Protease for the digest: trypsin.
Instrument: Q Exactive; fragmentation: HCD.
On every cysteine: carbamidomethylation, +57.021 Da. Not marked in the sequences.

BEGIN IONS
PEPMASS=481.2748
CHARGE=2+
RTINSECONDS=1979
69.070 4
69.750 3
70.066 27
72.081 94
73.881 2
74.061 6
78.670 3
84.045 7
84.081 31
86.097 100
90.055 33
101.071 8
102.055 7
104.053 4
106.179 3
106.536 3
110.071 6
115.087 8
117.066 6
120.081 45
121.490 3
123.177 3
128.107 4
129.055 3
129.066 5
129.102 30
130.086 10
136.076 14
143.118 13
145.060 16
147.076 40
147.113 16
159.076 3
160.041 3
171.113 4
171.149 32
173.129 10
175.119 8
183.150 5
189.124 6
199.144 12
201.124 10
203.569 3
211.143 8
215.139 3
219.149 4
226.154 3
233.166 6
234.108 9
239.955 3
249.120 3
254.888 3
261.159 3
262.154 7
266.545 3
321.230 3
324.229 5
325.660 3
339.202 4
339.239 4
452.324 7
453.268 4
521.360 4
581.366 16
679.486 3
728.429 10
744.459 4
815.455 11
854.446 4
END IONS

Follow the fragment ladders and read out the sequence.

With m/z 481.2748 and charge 2+, the precursor has a neutral mass of 960.535 Da.

Stepping through the y ions from the C-terminus, beginning from water plus a proton (19.018):
y1 90.055: +71.037 = A
y2 147.076: +57.021 = G
y3 234.108: +87.032 = S
Gap between the last y ion and the whole peptide (MH+): 727.43 = a gap of unknown composition

Reading from the N-terminal end, the b series starts at a proton (1.007):
b2 226.154: +225.147 = a gap that may be K + P (this step gives no order)
b3 339.239: +113.085 = L/I
b4 452.324: +113.085 = L/I
b5 581.366: +129.042 = E
b6 728.429: +147.063 = F
Gap from the last b ion to MH+ - H2O: 215.10 = a gap that may be N + T, or Q + S (this step gives no order)

The steps fix <gap 225.147>LLEFSGA, where a mass stands for residues that they leave open. Read L as L or I.

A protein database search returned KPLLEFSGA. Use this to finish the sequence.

225.147: KP, 225.148 by calculation
The whole peptide comes to 960.528 Da, against 960.535 measured.

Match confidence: high
Fragment ions: [(90.055, "y1"), (147.076, "y2"), (234.108, "y3"), (226.154, "b2"), (339.239, "b3"), (452.324, "b4"), (581.366, "b5"), (728.429, "b6"), (129.066, "y2-H2O"), (321.230, "b3-H2O"), (324.229, "internal-PLL"), (453.268, "internal-PLLE"), (70.066, "P immonium"), (84.045, "E-H2O immonium"), (84.081, "K-NH3 immonium"), (86.097, "L/I immonium"), (102.055, "E immonium"), (120.081, "F immonium")]